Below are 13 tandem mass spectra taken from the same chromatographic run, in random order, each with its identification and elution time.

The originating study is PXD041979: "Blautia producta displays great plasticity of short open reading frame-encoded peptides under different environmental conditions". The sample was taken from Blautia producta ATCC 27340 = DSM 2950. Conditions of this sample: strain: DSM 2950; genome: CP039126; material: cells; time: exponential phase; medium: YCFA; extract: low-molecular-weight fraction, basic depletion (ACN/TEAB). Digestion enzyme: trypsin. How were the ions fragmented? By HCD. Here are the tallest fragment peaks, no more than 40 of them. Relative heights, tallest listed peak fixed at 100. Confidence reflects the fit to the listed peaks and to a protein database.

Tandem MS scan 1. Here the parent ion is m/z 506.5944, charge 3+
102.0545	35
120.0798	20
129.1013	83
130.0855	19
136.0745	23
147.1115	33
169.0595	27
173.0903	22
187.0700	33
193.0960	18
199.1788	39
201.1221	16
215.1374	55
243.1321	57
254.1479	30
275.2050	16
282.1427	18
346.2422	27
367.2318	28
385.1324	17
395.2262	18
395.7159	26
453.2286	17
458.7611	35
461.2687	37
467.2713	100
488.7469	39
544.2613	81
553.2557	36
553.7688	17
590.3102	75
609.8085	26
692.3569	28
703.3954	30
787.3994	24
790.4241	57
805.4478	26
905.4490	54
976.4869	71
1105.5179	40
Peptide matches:
* EGIIEADSLEDAKK, very strong
Ion assignments:
a1 102.05
y1-H2O 129.10
y1-NH3 130.09
y1 147.11
b2-H2O 169.06
b2 187.07
int SL 201.12
int IE-CO 215.14
int IE 243.13
y2 275.21
b3-H2O 282.14
y3 346.24
b4-H2O 395.23
y7^2+ 395.72
y8^2+ 453.23
y4 461.27
y9^2+ 488.75
y10-H2O^2+ 544.26
y5 590.31
y11^2+ 609.81
y6 703.40
y7 790.42
y8 905.45
y9 976.49
y10 1105.52
Recorded at 55.4 min

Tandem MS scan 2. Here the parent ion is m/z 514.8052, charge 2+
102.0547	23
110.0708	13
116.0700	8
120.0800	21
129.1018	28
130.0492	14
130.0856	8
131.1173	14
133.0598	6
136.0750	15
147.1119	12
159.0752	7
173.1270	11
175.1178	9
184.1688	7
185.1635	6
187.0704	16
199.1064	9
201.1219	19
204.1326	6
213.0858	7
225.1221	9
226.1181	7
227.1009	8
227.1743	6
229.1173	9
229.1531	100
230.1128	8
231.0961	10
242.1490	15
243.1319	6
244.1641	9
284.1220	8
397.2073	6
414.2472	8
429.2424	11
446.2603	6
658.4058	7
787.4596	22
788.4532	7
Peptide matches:
* LQELVELGK, very strong
Ion assignments:
Imm-E 102.05
y1-H2O 129.10
y1-NH3 130.09
y1 147.11
y2 204.13
b2-NH3 225.12
b2 242.15
y4-NH3 429.24
y4 446.26
y6 658.41
y7 787.46
Recorded at 66.3 min

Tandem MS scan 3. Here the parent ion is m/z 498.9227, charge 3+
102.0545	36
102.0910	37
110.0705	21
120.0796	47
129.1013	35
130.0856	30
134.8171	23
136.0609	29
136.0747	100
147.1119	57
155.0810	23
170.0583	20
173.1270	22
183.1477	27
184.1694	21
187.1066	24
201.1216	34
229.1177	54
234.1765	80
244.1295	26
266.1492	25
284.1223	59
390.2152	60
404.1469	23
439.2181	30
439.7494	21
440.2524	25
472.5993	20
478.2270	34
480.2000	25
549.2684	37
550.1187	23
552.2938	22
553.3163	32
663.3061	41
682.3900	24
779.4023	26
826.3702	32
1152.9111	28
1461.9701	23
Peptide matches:
* EVLDLVYNAMAEK, very strong
Ion assignments:
a1 102.05
y1-H2O 129.10
y1-NH3 130.09
Imm-Y 136.07
y1 147.11
a2 201.12
b2 229.12
b4-H2O 439.22
y4 478.23
y5 549.27
b5-H2O 552.29
y6 663.31
y7 826.37
Recorded at 106.9 min

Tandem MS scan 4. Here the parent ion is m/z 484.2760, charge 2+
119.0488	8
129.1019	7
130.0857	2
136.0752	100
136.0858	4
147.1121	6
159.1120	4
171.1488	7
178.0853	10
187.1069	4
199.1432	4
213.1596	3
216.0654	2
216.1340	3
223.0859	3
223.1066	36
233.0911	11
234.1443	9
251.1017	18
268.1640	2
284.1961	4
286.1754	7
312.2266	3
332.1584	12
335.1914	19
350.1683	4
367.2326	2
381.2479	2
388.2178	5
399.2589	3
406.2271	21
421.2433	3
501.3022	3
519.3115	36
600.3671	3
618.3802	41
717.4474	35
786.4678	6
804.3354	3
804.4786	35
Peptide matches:
* YSVVLATSK, very strong
Ion assignments:
y1-H2O 129.10
y1-NH3 130.09
Imm-Y 136.08
y1 147.11
int SV-CO 159.11
int VV-CO 171.15
int SV 187.11
int VV 199.14
int VL 213.16
y2-H2O 216.13
a2 223.11
b2-H2O 233.09
y2 234.14
b2 251.10
int SVV-H2O 268.16
int VLA 284.20
int SVV 286.18
int VVL 312.23
b3-H2O 332.16
y3 335.19
b3 350.17
y4-H2O 388.22
int SVVL 399.26
y4 406.23
y5-H2O 501.30
y5 519.31
y6-H2O 600.37
y6 618.38
y7 717.45
y8-H2O 786.47
y8 804.48
Recorded at 47.9 min

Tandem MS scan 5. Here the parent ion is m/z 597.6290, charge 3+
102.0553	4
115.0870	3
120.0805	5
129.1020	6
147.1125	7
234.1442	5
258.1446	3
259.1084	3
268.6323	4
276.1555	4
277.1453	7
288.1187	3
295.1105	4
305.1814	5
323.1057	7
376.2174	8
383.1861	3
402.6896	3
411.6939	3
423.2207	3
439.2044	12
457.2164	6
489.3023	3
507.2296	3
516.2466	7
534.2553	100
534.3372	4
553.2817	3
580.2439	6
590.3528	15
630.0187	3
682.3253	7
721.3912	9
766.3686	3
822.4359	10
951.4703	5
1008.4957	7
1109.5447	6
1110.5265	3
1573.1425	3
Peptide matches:
* EGRNPQTGETMTIAASK, very strong
Ion assignments:
a1 102.06
y1-H2O 129.10
y1 147.11
y2 234.14
b5-H2O^2+ 268.63
int TGE 288.12
y3 305.18
y4 376.22
b7-H2O^2+ 383.19
b8-H2O^2+ 411.69
b4-H2O 439.20
b4 457.22
y5 489.30
y6 590.35
b6 682.33
y7 721.39
y8 822.44
y9 951.47
y10 1008.50
y11 1109.54
Recorded at 34.9 min

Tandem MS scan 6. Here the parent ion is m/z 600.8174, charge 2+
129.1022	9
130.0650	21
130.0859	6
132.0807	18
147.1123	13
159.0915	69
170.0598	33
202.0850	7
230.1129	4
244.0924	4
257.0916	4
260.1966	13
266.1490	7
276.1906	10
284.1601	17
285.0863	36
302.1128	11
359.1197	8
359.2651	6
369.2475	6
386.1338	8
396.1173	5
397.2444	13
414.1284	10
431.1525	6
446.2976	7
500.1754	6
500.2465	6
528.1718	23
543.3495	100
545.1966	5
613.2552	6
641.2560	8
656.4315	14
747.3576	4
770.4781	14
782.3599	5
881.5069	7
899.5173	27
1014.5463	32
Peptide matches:
* WDENIPSVLK, very strong
Ion assignments:
y1-H2O 129.10
y1-NH3 130.09
y1 147.11
Imm-W 159.09
int EN 244.09
y2 260.20
int PSV-H2O 266.15
int PSV 284.16
b2 302.11
int DEN 359.12
y3 359.27
int IPSV 397.24
b3 431.15
y4 446.30
b4-NH3 528.17
y5 543.35
b4 545.20
b5-NH3 641.26
y6 656.43
y7 770.48
y8-H2O 881.51
y8 899.52
y9 1014.55
Recorded at 82.7 min

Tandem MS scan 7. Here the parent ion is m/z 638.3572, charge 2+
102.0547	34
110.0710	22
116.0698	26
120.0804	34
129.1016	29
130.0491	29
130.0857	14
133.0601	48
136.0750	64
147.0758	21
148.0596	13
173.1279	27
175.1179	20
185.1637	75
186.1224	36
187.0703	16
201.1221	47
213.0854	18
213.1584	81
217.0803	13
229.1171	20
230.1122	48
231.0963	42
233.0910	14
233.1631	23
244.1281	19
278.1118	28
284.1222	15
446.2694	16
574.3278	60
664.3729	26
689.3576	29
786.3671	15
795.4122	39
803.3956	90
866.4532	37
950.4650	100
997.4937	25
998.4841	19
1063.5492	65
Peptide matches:
* VLLFNDGAITGR, very strong
Ion assignments:
Imm-F 120.08
y1 175.12
a2 185.16
b2 213.16
y4 446.27
y6 574.33
y7 689.36
y8-NH3 786.37
y8 803.40
y9 950.47
y10 1063.55
Recorded at 84.8 min

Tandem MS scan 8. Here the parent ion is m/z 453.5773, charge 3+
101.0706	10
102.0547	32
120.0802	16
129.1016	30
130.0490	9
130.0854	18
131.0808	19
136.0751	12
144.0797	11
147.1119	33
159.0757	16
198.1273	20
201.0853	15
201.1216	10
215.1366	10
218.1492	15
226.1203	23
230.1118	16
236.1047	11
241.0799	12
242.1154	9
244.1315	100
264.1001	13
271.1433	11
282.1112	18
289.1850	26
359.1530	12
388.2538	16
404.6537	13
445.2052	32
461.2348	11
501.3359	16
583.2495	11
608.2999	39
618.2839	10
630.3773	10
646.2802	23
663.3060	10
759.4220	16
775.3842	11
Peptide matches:
* SAAELQEELVAAK, very strong
Ion assignments:
Imm-Q 101.07
Imm-E 102.05
y1-H2O 129.10
y1-NH3 130.09
a2 131.08
y1 147.11
b2 159.08
y2-NH3 201.12
y2 218.15
b3 230.11
y3 289.19
b4 359.15
y4 388.25
y5 501.34
y6 630.38
y7 759.42
Recorded at 66.3 min

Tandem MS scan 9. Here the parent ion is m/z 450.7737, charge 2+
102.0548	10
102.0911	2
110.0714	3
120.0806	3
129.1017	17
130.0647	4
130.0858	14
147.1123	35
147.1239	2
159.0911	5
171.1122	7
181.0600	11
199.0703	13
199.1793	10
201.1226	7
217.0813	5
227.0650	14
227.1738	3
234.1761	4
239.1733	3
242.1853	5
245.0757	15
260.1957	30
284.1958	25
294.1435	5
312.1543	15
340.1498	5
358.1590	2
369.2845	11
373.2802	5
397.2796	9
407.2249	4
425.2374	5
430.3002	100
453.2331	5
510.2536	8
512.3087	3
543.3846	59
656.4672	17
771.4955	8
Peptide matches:
* EDIIGLIK, very strong
Ion assignments:
a1 102.05
y1-H2O 129.10
y1-NH3 130.09
y1 147.11
int IG 171.11
int II-CO 199.18
a2 217.08
b2-H2O 227.07
int II 227.17
y2-H2O 242.19
b2 245.08
y2 260.20
int IIG 284.20
b3-H2O 340.15
b3 358.16
y3 373.28
int IIGL 397.28
y4 430.30
b4-H2O 453.23
b5-H2O 510.25
y5 543.38
y6 656.47
y7 771.50
Recorded at 83.6 min

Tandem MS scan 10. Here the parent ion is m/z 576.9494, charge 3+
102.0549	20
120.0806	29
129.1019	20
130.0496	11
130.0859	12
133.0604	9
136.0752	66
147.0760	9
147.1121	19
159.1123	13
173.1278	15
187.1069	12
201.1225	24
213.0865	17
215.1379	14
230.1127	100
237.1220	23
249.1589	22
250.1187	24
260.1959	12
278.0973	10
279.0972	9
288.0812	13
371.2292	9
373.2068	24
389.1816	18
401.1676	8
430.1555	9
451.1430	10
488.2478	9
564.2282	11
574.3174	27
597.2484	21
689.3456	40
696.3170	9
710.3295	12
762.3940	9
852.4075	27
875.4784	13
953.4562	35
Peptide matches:
* LYDGDLVTYDGQEIK, very strong
Ion assignments:
Imm-E 102.05
y1-H2O 129.10
y1-NH3 130.09
Imm-Y 136.08
y1 147.11
a2 249.16
y2 260.20
int DGD 288.08
y3-H2O 371.23
int DGDL 401.17
int DGQE 430.16
int YDGD 451.14
b5 564.23
y5 574.32
y6 689.35
y7 852.41
y8 953.46
Recorded at 83.1 min

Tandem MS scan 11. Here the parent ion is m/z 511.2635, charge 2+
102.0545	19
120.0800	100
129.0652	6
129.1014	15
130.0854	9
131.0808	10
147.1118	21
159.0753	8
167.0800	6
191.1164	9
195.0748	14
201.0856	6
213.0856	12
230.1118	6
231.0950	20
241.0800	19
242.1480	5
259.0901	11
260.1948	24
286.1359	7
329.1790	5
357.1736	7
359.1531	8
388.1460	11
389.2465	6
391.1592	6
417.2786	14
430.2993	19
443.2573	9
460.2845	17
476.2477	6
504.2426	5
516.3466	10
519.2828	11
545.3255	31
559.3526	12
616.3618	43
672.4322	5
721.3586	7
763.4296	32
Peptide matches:
* EEFADGILK, very strong
Ion assignments:
a1 102.05
Imm-F 120.08
y1-H2O 129.10
y1-NH3 130.09
y1 147.11
a2 231.10
b2-H2O 241.08
b2 259.09
y2 260.19
int DGI 286.14
int ADGI 357.17
b3-H2O 388.15
int FADG 391.16
y4 430.30
y5 545.33
y6 616.36
y7 763.43
Recorded at 71.6 min

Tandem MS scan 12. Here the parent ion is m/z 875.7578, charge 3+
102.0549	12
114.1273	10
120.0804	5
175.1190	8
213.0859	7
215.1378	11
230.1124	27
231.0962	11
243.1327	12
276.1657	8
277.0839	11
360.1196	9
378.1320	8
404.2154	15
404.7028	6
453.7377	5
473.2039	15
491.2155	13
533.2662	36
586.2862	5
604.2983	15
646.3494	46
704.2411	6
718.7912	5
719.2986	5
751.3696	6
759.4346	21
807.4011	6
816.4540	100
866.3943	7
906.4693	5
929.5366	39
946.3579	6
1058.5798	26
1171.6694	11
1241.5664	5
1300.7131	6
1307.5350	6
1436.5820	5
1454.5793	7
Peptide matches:
* M(ox)ETIIFDGEDGTELELGILEQTR, very strong
Ion assignments:
Imm-E 102.05
Imm-F 120.08
y1 175.12
b2-CH4SO 213.09
int TI 215.14
int QT 230.11
int ET 231.10
int EL 243.13
y2 276.17
b2 277.08
b3-H2O 360.12
b3 378.13
b4-H2O 473.20
b4 491.22
y4 533.27
b5-H2O 586.29
b5 604.30
y5 646.35
b6 751.37
y6 759.43
y7 816.45
b7 866.39
y8 929.54
y9 1058.58
y10 1171.67
y11 1300.71
b12-H2O 1307.54
b13-H2O 1436.58
Recorded at 133.2 min

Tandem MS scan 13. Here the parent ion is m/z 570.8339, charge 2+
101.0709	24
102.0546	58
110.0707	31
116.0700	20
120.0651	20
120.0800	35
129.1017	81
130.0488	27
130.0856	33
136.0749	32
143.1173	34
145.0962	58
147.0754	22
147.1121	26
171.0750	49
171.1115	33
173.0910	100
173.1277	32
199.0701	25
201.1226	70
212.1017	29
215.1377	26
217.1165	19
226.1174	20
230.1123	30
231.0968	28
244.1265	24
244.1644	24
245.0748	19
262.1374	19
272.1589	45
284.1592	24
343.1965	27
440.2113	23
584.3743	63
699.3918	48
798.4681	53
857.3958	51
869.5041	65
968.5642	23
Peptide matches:
* TAVAVDGPAVIK, very strong
Ion assignments:
y1-H2O 129.10
y1-NH3 130.09
a2 145.10
y1 147.11
b2 173.09
int GPA 226.12
a3 244.16
b3 272.16
b4 343.20
y6 584.37
y8 798.47
y9 869.50
y10 968.56
Recorded at 55.6 min